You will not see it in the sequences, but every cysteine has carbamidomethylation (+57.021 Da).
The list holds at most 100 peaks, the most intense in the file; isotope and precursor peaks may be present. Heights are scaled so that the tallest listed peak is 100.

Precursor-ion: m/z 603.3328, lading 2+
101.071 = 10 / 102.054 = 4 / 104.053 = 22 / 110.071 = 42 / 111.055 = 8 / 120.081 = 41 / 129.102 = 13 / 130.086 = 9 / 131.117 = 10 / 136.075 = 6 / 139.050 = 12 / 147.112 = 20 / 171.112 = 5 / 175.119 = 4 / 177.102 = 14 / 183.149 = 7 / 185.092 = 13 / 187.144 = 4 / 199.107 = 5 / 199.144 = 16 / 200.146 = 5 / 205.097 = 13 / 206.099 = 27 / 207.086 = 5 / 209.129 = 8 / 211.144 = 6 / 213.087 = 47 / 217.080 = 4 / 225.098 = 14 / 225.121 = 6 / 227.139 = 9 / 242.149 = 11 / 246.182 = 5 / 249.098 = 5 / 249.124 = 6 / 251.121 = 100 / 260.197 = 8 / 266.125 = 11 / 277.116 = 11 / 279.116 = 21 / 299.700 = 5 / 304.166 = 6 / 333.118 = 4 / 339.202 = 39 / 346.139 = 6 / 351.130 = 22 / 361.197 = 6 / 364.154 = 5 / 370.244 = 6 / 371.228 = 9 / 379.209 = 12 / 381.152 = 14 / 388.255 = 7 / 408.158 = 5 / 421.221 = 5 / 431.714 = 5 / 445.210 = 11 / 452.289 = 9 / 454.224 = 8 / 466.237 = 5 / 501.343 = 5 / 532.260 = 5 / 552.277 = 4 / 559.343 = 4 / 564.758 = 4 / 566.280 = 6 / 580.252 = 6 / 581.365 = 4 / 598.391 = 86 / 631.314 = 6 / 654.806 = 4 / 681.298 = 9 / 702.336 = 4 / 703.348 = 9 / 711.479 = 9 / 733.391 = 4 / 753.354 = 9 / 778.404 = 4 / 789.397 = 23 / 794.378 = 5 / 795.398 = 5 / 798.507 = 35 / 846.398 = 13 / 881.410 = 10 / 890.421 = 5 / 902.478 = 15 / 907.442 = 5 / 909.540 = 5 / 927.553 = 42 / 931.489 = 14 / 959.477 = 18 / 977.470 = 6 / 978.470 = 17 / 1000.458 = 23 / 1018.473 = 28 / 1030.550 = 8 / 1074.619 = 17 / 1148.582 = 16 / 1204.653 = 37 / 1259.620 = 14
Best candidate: MFESLPLQIK
Confidence: 0.99
Mass error: -1.3 ppm | Explained intensity: 40% | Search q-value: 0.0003 | Measured neutral mass: 1204.651 Da | Order taken from the database: none
Fragment ions:
immonium Q: 101.071
immonium E: 102.054
immonium M: 104.053
immonium F: 120.081
y1-H2O: 129.102
y1-NH3: 130.086
y1: 147.112
a2: 251.121
y2: 260.197
b2: 279.116
y5++: 299.700
internal PLQ: 339.202
y3-H2O: 370.244
y3-NH3: 371.228
y3: 388.255
b3: 408.158
internal LPLQ: 452.289
y4: 501.343
y5-NH3: 581.365
y5: 598.391
y6: 711.479
y7: 798.507
y8-H2O: 909.540
y8: 927.553
y9: 1074.619

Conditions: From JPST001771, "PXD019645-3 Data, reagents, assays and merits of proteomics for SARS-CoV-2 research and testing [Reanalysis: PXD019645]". Sample details: material: cells. The peptides result from digestion with trypsin. The instrument used was Orbitrap Fusion Lumos.